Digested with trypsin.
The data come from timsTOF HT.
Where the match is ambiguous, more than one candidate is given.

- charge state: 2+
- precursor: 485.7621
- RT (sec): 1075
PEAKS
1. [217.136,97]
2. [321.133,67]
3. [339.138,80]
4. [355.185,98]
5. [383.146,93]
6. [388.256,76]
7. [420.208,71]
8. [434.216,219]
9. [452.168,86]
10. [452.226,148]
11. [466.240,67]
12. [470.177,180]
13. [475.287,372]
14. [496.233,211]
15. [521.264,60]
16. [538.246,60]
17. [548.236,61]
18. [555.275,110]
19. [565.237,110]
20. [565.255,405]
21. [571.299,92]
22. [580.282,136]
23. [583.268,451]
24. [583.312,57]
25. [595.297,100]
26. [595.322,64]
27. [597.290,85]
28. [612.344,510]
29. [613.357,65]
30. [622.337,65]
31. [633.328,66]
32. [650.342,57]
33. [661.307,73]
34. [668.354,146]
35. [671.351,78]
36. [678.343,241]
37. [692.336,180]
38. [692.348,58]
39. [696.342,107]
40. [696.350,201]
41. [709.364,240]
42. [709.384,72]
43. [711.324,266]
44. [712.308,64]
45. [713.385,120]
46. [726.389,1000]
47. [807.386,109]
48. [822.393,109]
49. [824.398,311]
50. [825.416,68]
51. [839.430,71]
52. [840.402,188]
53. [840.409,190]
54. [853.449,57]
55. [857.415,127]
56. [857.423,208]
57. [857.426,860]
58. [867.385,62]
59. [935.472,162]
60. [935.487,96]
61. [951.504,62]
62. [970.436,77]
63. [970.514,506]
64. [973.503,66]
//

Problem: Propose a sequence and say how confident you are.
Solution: IMNHSIQK (confidence 0.99)

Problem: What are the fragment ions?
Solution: 217.136 [a2], 321.133 [int. NHS-H2O], 339.138 [int. NHS], 355.185 [y6-NH3++], 383.146 [int. MNH], 388.256 [y3], 420.208 [y7-H2O++], 452.226 [int. NHSI], 466.240 [int. HSIQ], 475.287 [y4], 496.233 [b4], 565.255 [b5-H2O], 583.268 [b5], 595.322 [y5-NH3], 612.344 [y5], 668.354 [a6], 678.343 [b6-H2O], 696.350 [b6], 709.364 [y6-NH3], 726.389 [y6], 807.386 [b7-NH3], 824.398 [b7], 839.430 [y7-H2O], 840.402 [y7-NH3], 857.426 [y7], 970.514 [parent]

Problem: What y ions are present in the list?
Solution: y3, y4, y5, y6 and y7.

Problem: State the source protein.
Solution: DUF2520 domain-containing protein (D1632_02065, A0A3M7LFB7), residues 238 to 245.

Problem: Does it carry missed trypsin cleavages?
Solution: Missed sites: 0.